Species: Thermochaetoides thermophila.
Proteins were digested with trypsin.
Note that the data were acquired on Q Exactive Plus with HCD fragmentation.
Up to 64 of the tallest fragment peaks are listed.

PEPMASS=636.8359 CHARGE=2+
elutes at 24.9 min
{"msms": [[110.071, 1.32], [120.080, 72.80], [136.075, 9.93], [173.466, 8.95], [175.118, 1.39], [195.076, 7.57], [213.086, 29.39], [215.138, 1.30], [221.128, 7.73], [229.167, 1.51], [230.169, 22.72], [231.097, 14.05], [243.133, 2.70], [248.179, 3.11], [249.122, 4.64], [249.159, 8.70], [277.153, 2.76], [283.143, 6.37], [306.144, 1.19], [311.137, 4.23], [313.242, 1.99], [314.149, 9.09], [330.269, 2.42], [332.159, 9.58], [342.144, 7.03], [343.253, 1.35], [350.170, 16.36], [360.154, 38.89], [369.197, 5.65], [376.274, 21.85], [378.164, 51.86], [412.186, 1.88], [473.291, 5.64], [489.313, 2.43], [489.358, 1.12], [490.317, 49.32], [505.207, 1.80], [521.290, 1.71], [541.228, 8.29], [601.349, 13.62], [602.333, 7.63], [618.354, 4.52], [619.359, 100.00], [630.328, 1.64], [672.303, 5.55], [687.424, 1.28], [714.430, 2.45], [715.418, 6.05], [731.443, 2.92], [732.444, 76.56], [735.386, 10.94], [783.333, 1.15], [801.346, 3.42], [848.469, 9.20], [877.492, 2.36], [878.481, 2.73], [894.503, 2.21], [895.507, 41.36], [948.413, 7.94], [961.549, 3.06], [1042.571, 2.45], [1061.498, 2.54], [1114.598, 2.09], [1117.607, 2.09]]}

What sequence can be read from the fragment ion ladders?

A precursor at m/z 636.8359 with charge 2+ means a neutral mass of 1271.657 Da.

In the y series, reading runs from the C-terminus and begins at water plus a proton (19.018):
y1 376.274: +357.256 = K(+229.16)
y2 490.317: +114.043 = N
y3 619.359: +129.042 = E
y4 732.444: +113.085 = L/I
y5 895.507: +163.063 = Y
y6 1042.571: +147.064 = F
Beyond the last y ion, up to the whole peptide (MH+): 230.09 = a gap consistent with E + T, or M + V

b series (read from the N-terminus; start 1.007, a proton):
b2 231.097: +230.090 = a gap consistent with E + T, or M + V
b3 378.164: +147.067 = F
b4 541.228: +163.064 = Y

What the steps support is (230.090 Da)FYLENK[+229.1629]; they leave the rest open. L = Leu or Ile.

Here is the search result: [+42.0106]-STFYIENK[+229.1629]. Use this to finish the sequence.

[+42.0106]-ST accounts for the 230.090 gap (calc. 230.090).
The peptide's calculated mass is 1271.660 Da.

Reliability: near certain, 99%
Ion assignments:
- 376.274: y1
- 490.317: y2
- 619.359: y3
- 732.444: y4
- 895.507: y5
- 1042.571: y6
- 231.097: b2
- 378.164: b3
- 541.228: b4
- 473.291: y2-NH3
- 601.349: y3-H2O
- 602.333: y3-NH3
- 714.430: y4-H2O
- 715.418: y4-NH3
- 877.492: y5-H2O
- 878.481: y5-NH3
- 213.086: b2-H2O
- 360.154: b3-H2O
- 350.170: a3
- 215.138: internal IE-CO
- 221.128: internal TF-CO
- 243.133: internal IE
- 249.122: internal TF
- 249.159: internal YI-CO
- 277.153: internal YI
- 283.143: internal FY-CO
- 311.137: internal FY
- 412.186: internal TFY
- 120.080: immonium F
- 136.075: immonium Y
- 230.169: tag ion